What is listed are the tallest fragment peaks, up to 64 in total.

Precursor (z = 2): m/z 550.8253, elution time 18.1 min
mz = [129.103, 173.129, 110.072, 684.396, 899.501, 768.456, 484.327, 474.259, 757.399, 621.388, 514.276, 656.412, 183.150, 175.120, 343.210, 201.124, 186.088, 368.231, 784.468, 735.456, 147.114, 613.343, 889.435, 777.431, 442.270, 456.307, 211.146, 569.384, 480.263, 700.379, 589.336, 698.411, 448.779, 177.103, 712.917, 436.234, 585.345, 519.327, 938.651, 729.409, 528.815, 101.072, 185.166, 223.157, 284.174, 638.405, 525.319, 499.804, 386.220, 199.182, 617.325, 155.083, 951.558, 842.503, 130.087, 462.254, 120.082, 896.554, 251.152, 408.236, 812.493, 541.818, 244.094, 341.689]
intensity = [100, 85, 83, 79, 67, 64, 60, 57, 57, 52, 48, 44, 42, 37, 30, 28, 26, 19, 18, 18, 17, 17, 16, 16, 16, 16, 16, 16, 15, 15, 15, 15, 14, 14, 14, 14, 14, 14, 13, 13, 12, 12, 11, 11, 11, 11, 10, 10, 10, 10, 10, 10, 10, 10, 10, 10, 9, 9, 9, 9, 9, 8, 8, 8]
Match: GFKFHPLVR
Confidence: near certain, 99%
Other possibilities: none found
Chemical formula: C54H81N15O10; Monoisotopic mass: 1099.6291 Da; Precursor error: +6.3 ppm; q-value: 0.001; Protein match: UDP-N-acetylglucosamine 2-epimerase (DEACI_2087, A0A8S0X1H9); Position in protein: 250-258; Precursor neutral mass: 1099.636 Da; Residues whose order the peaks leave open: G1-F2, P6-V8
Labelled peaks: 175.120 [y1], 484.327 [y4], 621.388 [y5], 768.456 [y6], 896.554 [y7], 448.779 [y7^2], 480.263 [b4], 617.325 [b5], 462.254 [b4-H2O], 177.103 [a2], 541.818 [parent-H2O^2], 110.072 [H immonium], 120.082 [F immonium]
Probably mixed in: ANLHILDHPLIQHK/3 at m/z 550.32, with 147.114 [y1], 186.088 [b2], 284.174 [y2], 436.234 [b4], 525.319 [y4], 638.405 [y5], 735.456 [y6], 777.431 [b7]

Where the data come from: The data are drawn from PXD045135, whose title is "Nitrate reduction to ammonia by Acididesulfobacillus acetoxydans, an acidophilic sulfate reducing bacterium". Sample origin: Acididesulfobacillus acetoxydans. Peptides were generated by digestion with trypsin. Spectra were recorded on Orbitrap Exploris 480 using HCD fragmentation.